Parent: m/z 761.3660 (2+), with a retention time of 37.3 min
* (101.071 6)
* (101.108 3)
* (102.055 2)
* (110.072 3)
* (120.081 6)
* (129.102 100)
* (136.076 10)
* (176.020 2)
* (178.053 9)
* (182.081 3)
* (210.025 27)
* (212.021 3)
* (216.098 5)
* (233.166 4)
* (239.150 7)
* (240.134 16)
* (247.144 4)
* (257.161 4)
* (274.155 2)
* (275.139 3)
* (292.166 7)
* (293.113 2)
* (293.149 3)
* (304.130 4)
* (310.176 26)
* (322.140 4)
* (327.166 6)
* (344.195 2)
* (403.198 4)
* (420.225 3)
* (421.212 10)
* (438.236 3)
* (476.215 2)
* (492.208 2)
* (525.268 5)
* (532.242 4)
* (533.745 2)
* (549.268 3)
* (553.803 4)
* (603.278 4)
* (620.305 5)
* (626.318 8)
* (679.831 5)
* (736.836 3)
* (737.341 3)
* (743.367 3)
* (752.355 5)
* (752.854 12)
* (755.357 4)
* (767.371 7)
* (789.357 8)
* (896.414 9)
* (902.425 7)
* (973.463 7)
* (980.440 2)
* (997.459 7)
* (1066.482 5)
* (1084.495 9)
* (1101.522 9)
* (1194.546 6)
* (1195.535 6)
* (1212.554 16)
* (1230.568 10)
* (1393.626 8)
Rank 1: KYEQAFETSQKY [99%]
PTMs: none
Matched intensity: 56%
Bond coverage: 11 of 11
Protein's organism: Homo sapiens
Labelled peaks:
* 182.081 = y(1)
* 310.176 = y(2)
* 438.236 = y(3)
* 525.268 = y(4)
* 626.318 = y(5)
* 755.357 = y(6)
* 902.425 = y(7)
* 973.463 = y(8)
* 1101.522 = y(9)
* 1230.568 = y(10)
* 1393.626 = y(11)
* 292.166 = b(2)
* 421.212 = b(3)
* 549.268 = b(4)
* 620.305 = b(5)
* 767.371 = b(6)
* 896.414 = b(7)
* 997.459 = b(8)
* 1084.495 = b(9)
* 1212.554 = b(10)
* 293.149 = y(2)-NH3
* 420.225 = y(3)-H2O
* 737.341 = y(6)-H2O
* 274.155 = b(2)-H2O
* 275.139 = b(2)-NH3
* 403.198 = b(3)-H2O
* 532.242 = b(4)-NH3
* 603.278 = b(5)-NH3
* 980.440 = b(8)-NH3
* 1066.482 = b(9)-H2O
* 533.745 = b(9)-H2O(2+)
* 1194.546 = b(10)-H2O
* 1195.535 = b(10)-NH3
* 101.108 = a(1)
* 752.355 = parent-H2O(2+)
* 752.854 = parent-NH3(2+)
* 216.098 = internal-SQ
* 257.161 = internal-QK
* 293.113 = internal-YE
* 344.195 = internal-SQK
* 476.215 = internal-EQAF
* 492.208 = internal-YEQA
* 101.071 = Imm-Q
* 102.055 = Imm-E
* 120.081 = Imm-F
* 136.076 = Imm-Y

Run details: Species sampled: Homo sapiens. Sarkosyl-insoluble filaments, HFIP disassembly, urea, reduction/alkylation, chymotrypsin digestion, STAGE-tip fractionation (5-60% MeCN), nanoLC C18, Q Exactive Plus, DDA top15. The sample: material: prefrontal cortex, sarkosyl-insoluble filament extract; clinical group: FTLD-TDP type C; extract: sarkosyl-insoluble, chymotrypsin digest; fraction: 1. Protein cleavage by chymotrypsin. Mass spectrometer: Q Exactive Plus. Fragmentation method: HCD.